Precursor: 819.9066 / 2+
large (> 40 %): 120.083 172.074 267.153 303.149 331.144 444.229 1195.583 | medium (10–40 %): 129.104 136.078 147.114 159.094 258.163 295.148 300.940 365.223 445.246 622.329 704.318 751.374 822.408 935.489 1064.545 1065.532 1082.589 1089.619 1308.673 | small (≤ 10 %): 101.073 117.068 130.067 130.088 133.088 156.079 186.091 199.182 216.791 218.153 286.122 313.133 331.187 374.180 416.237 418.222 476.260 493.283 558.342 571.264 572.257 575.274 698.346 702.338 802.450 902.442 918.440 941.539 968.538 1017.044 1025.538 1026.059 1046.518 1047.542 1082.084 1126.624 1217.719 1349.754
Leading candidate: [Carbamidomethyl]-SWLMELAEEQFAK
Est. probability: 70%
Also possible: something unlisted, probability 30%
Annotation:
b2	331.144
a2	303.149
imm(F)	120.083
b3	444.229
y10	1195.583
y7	822.408
y11	1308.673
y9	1064.545
y8	935.489
y1-H2O	129.104
y1	147.114
y6	751.374
imm(W)	159.094
y5	622.329
b5	704.318
y3	365.223
b4	575.274
b2-H2O	313.133
internal LME	374.180
y2	218.153
a1	117.068
y4	493.283
y9-H2O	1046.518
y1-NH3	130.088
y4-NH3	476.260
a3	416.237
imm(Q)	101.073

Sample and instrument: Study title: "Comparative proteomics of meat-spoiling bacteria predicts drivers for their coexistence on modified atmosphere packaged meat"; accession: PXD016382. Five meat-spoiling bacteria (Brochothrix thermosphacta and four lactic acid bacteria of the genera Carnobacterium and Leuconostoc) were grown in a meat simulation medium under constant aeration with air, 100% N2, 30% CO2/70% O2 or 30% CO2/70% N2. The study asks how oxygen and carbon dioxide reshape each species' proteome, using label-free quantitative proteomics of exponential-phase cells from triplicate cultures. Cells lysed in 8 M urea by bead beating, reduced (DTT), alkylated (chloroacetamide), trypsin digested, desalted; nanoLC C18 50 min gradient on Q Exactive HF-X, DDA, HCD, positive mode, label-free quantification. Sample details: material: bacterial cells; medium: meat simulation medium; time: exponential growth phase. Enzyme: trypsin. The instrument in this experiment was Q Exactive HF-X; ions were fragmented by HCD.